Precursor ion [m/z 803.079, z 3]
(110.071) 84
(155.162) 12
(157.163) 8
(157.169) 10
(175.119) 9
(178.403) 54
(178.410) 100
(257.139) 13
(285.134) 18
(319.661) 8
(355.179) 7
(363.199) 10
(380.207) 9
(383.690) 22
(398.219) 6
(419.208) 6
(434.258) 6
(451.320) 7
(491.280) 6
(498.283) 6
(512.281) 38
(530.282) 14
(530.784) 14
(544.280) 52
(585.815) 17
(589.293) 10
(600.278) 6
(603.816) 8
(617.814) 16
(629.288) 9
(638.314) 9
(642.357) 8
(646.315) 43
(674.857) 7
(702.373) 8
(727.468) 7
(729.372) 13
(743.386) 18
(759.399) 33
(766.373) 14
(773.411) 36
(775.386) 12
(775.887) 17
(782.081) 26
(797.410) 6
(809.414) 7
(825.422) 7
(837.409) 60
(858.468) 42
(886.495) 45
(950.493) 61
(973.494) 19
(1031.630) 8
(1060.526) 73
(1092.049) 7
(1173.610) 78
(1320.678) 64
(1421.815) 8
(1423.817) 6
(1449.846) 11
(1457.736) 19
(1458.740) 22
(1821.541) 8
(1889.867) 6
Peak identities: 175.119 [y1 +R]; 363.199 [y3 +TS]; 589.293 [y5 +PE]; 646.315 [y6 +G]; 759.399 [y7 +L]; 380.207 [y7^2+]; 858.468 [y8 +V]; 973.494 [y9 +D]; 1060.526 [y10 +S]; 1173.610 [y11 +L]; 1320.678 [y12 +F]; 1457.736 [y13 +H]; 729.372 [y13^2+]; 434.258 [b1 +[TMTpro]-E]; 491.280 [b2 +G]; 638.314 [b3 +M[Oxidation]]; 766.373 [b5 +AG]; 837.409 [b6 +A]; 950.493 [b7 +I]; 544.280 [b8^2+ +H]; 617.814 [b9^2+ +F]; 775.386 [b12^2+ +LSD]; 629.288 [y6-17]; 702.373 [b5-64]; 773.411 [b6-64]; 886.495 [b7-64]; 809.414 [a6]; 797.410 [prec-17^3+]; 257.139 [int HF-28]; 285.134 [int HF]; 398.219 [int IHF]; 110.071 [imm. H]; 775.887 [b12^2+ 13C]; 1458.740 [y13 13C]
Possible sequences: {"[TMTpro]-EGM[Oxidation]AGAIHFLSDVLGPETSR": "secure, 99%"}
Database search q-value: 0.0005; Species: Homo sapiens; Termini: one end was not made by the enzyme

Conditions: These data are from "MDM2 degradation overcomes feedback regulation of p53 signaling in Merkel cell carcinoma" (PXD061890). Species: Homo sapiens. Proteins were digested with trypsin. Spectra were recorded on Orbitrap Fusion Lumos using HCD fragmentation.